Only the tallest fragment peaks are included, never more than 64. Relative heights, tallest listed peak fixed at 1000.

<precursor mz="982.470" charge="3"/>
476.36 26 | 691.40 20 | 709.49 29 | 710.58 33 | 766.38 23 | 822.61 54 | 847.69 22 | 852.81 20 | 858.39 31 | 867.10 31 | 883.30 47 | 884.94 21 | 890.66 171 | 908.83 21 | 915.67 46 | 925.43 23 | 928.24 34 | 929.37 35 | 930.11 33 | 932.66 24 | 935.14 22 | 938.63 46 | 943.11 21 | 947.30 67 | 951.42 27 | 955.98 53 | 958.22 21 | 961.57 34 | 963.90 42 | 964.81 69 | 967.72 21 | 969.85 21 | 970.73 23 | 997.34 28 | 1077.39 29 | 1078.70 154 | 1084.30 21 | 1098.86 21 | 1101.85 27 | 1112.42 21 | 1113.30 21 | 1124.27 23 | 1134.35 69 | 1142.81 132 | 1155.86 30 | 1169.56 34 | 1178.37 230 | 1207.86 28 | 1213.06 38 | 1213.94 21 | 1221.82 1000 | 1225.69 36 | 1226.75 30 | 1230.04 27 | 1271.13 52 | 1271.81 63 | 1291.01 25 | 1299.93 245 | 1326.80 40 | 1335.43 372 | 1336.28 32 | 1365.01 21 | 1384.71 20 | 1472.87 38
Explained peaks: y20(2+) at 1221.82 | y23(2+) or b23(2+) at 1335.43 | y22(2+) at 1299.93 | y19(2+) at 1178.37 | y17(2+) at 1078.70 | y18(2+) at 1142.81 | b17(2+) at 955.98 | b11 at 1169.56 | y15(2+) at 932.66
Plausible peptides:
1. YLAGVSAQYESEVVYHNMEKELEEK (prob. 0.90)
Modified residues: none; Elemental formula: C130H197N31O45S; Monoisotopic mass: 2944.3801 Da; Explained intensity: 54%; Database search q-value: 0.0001; Protein: Iron-sulfur cluster assembly SufBD family protein SAV0846 (SAV0846, Q99VF9); Position in protein: 115-139; Organism: Staphylococcus aureus; Precursor neutral mass: 2944.388 Da

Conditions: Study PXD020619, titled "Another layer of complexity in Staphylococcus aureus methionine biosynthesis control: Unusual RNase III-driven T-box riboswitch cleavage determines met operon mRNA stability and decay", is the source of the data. The sample was taken from Staphylococcus aureus subsp. aureus str. Newman. Recorded for this sample: strain: Newman; material: cells; medium: chemically defined medium without methionine; treatment: methionine addition after methionine deprivation; dose: 10 mM methionine; time: 240 min after methionine addition; method: Orbitrap Elite, label-free. Digestion was done with trypsin. Note that fragmentation was by CID. Fragment tolerance: 0.5 m/z.